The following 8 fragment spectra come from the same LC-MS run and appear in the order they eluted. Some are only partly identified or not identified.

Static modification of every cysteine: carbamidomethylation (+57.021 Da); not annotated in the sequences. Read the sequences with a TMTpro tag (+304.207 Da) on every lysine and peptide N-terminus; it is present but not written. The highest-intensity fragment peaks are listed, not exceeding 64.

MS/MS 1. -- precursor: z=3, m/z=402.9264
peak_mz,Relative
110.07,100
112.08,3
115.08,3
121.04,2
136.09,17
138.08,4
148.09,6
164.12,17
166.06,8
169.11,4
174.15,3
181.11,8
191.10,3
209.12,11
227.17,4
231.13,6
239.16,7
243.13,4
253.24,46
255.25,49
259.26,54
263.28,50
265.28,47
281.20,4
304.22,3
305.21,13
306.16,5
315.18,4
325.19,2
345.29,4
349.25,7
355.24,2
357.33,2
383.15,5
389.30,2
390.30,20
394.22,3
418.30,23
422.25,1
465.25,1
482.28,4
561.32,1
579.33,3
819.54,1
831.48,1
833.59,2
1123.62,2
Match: LPLPAHVR
Assignment confidence: 90%
Matched peaks: 110.07 Imm-H; 305.21 cleaved tag; 390.30 a1; 394.22 y3-NH3; 418.30 b1; 465.25 y4-NH3; 482.28 y4; 579.33 y5

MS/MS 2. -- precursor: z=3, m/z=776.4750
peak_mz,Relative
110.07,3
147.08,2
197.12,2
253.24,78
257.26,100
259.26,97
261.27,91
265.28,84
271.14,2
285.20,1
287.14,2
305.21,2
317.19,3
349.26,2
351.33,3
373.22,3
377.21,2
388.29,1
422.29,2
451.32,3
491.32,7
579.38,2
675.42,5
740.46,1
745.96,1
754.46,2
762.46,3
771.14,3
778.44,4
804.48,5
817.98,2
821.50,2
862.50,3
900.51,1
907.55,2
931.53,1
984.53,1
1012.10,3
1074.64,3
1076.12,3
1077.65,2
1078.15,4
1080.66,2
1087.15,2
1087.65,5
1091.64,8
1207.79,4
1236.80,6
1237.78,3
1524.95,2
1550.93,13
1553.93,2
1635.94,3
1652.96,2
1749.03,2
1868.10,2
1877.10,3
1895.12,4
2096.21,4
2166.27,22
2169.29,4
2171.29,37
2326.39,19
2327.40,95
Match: SVIAEKPSSQLQK
Assignment confidence: 90%
Matched peaks: 451.32 y1; 491.32 b2; 579.38 y2; 754.46 b9^2; 804.48 b5; 817.98 y9-H2O^2; 862.50 y10^2; 907.55 y5; 1091.64 y7; 1236.80 b6; 1635.94 b10; 1652.96 y9; 1749.03 b11; 1877.10 b12

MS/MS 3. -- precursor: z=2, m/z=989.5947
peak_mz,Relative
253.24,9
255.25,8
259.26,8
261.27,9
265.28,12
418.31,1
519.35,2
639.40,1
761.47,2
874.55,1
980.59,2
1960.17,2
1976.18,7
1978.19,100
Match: ITLELGGHTLTSK
Assignment confidence: 90%
Matched peaks: 519.35 b2; 639.40 y3; 761.47 b4; 874.55 b5; 980.59 precursor-H2O^2; 1978.19 precursor

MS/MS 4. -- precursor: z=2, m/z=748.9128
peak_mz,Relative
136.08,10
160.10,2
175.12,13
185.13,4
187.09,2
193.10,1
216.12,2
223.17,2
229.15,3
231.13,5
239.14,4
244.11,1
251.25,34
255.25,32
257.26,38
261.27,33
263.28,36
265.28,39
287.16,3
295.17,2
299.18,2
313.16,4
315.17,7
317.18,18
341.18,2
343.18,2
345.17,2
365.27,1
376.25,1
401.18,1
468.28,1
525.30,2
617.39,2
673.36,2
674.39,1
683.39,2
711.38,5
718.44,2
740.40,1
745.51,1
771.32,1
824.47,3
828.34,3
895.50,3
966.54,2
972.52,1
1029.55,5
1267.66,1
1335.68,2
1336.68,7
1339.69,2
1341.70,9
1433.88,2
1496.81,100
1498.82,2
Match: YGWLAALQDR
Assignment confidence: 90%
Matched peaks: 136.08 Imm-Y; 175.12 y1; 401.18 y3-NH3; 468.28 b1; 525.30 b2; 673.36 y6; 683.39 a3; 711.38 b3; 740.40 precursor-NH3^2; 824.47 b4; 895.50 b5; 966.54 b6; 972.52 y8; 1029.55 y9; 1496.81 precursor

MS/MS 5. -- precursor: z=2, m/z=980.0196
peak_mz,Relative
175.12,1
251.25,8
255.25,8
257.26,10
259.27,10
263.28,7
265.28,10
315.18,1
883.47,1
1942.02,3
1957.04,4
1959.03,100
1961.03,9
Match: VNMFSPSLEAQYIR
Assignment confidence: 60%
Matched peaks: 175.12 y1; 883.47 b5; 1959.03 precursor

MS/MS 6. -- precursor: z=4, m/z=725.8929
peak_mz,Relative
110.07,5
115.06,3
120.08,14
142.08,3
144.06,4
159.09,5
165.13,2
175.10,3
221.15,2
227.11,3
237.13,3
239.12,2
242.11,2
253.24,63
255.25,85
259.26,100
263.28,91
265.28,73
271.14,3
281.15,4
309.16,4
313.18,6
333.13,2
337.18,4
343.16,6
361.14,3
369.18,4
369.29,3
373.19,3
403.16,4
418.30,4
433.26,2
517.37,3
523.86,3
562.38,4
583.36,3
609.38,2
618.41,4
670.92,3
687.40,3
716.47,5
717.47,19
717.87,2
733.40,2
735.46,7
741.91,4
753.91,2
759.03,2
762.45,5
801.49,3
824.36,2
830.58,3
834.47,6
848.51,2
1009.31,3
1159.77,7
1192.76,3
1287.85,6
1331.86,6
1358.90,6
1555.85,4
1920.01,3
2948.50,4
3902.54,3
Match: ILSVIGECIDNFGPSCVGVQK
Assignment confidence: 90%
Matched peaks: 120.08 Imm-F; 418.30 b1; 618.41 b3; 717.47 b4; 735.46 y4

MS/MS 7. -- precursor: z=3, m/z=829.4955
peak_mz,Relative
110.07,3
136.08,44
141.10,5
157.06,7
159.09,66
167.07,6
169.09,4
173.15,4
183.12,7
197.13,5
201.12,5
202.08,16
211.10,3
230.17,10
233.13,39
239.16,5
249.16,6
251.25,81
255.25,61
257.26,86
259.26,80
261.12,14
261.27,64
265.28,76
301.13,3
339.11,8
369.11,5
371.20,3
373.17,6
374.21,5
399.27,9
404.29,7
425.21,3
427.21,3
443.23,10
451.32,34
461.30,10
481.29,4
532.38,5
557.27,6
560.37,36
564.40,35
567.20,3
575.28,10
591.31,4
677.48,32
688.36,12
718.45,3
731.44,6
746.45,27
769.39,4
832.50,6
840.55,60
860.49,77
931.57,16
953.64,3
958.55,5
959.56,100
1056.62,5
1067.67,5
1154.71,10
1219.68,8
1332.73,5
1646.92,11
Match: VGVWNVPYISNIYLIK
Assignment confidence: 99%
Matched peaks: 136.08 Imm-Y; 159.09 Imm-W; 197.13 internal VP; 202.08 internal SN; 233.13 internal PY-CO; 261.12 internal PY; 374.21 internal PYI; 404.29 b1; 451.32 y1; 461.30 b2; 532.38 a3; 560.37 b3; 564.40 y2; 575.28 internal PYISN; 677.48 y3; 688.36 internal PYISNI; 718.45 a4; 746.45 b4; 832.50 a5; 840.55 y4; 860.49 b5; 931.57 a6; 953.64 y5; 959.56 b6; 1056.62 b7; 1067.67 y6; 1154.71 y7; 1219.68 b8; 1646.92 b12

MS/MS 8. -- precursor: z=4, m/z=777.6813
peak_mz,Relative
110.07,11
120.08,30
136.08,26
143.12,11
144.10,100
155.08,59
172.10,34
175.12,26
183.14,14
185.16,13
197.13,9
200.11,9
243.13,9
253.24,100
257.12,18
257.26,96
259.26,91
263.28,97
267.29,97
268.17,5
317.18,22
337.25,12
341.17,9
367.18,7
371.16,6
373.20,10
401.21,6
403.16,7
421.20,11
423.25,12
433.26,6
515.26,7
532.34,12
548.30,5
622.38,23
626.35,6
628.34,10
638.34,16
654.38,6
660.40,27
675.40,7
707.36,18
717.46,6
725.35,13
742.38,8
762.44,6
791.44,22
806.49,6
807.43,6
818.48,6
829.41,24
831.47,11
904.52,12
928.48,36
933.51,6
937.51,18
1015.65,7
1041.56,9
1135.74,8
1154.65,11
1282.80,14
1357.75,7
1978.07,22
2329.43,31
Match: VQQMIGQIDGLIAQLETSQQNGK
Assignment confidence: 60%
Matched peaks: 532.34 b2; 622.38 y3; 660.40 b3; 791.44 b4; 904.52 b5

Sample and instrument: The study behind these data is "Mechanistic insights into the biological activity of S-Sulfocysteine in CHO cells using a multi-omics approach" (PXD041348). organism=Cricetulus griseus. Experimental condition: run type: fraction series; strain: CHO-K1 GS; material: cells; extract: tryptic peptides, high pH reversed-phase fraction; fraction: fraction 4. Protease: trypsin. Data were collected on timsTOF Pro.